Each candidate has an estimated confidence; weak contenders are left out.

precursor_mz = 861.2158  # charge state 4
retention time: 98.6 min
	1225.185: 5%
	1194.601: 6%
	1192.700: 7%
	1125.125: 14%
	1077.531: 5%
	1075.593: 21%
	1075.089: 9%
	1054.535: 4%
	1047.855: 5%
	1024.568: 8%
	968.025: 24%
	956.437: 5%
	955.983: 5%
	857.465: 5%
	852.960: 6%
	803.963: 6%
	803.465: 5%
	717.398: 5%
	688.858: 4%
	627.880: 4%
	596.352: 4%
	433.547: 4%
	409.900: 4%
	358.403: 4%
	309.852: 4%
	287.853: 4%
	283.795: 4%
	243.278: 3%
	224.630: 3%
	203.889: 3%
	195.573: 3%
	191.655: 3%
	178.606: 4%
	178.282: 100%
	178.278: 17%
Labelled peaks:
mz,ion
596.352,y11++
803.465,y15++
968.025,y18++
1024.568,y19++
1075.089,y20++
1194.601,b11
1077.531,b10-H2O
803.963,y15++ M+1
1075.593,y20++ M+1
Peptide matches:
* LTGIGEFFETVVTLDDVTNAKPDPEPVLLALK	60%
Observed mass: 3440.834 Da

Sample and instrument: The sample under study is from Bacillus subtilis subsp. subtilis str. 168. Conditions of this sample: strain: 168; material: cells, soluble proteome; treatment: in-cell crosslinking with DSSO; extract: crosslinked peptides enriched by cation exchange and size exclusion chromatography. Proteins were subjected to digestion with trypsin. Spectra were acquired on Orbitrap Fusion Lumos.